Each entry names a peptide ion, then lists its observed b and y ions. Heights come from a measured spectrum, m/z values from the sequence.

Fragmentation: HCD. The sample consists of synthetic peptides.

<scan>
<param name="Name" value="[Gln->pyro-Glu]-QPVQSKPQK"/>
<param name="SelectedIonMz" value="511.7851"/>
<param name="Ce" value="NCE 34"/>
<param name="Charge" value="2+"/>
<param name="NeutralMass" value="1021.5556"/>
<peak_mz>372.224 587.351 209.092 715.410 147.113 500.319 523.251 814.478 436.219 407.743 358.208 876.457 275.171 308.160 748.399</peak_mz>
<y>100.00 64.99 45.00 30.00 29.00 23.00 15.00 15.00 14.00 13.00 9.00 9.00 6.00 3.00 3.00</y>
<ann>"y3" "y5" "b2" "y6" "y1" "y4" "b5" "y7" "b4" "y7^2" "y6^2" "b8" "y2" "b3" "b7"</ann>
</scan>

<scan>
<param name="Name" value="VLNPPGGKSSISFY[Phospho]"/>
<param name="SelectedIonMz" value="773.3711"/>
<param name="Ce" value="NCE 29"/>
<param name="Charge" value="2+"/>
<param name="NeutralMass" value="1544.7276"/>
<peak_mz>610.273 1219.539 1122.487 213.160 327.203 409.116 496.148 561.747 667.295 1025.434 1050.594 1333.582 424.255 1137.626 262.048 513.221 968.412</peak_mz>
<y>100.00 49.00 30.00 22.00 18.99 18.99 18.99 12.00 9.00 9.00 5.00 4.00 3.00 3.00 1.00 1.00 1.00</y>
<ann>"y11^2" "y11" "y10" "b2" "b3" "y2" "y3" "y10^2" "y12^2" "y9" "b11" "y12" "b4" "b12" "y1" "y9^2" "y8"</ann>
</scan>

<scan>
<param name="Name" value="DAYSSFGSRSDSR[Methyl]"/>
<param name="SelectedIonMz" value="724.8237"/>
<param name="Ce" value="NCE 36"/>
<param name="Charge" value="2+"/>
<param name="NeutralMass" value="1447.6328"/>
<peak_mz>276.167 1173.481 667.310 1058.454 189.135 350.135 187.071 631.792 463.228 550.260 1260.513</peak_mz>
<y>100.00 48.00 26.00 12.00 8.00 8.00 5.00 4.00 1.00 1.00 1.00</y>
<ann>"y2" "b11" "y12^2" "b10" "y1" "b3" "b2" "y11^2" "y8^2" "y10^2" "b12"</ann>
</scan>

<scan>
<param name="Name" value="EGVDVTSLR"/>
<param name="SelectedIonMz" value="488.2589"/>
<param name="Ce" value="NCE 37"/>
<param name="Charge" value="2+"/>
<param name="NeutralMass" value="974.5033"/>
<peak_mz>476.283 690.378 575.351 175.119 375.235 187.071 846.468 789.446 288.203 401.167 286.140</peak_mz>
<y>100.00 91.99 52.00 24.00 24.00 21.00 9.00 8.00 6.00 3.00 2.00</y>
<ann>"y4" "y6" "y5" "y1" "y3" "b2" "y8" "y7" "y2" "b4" "b3"</ann>
</scan>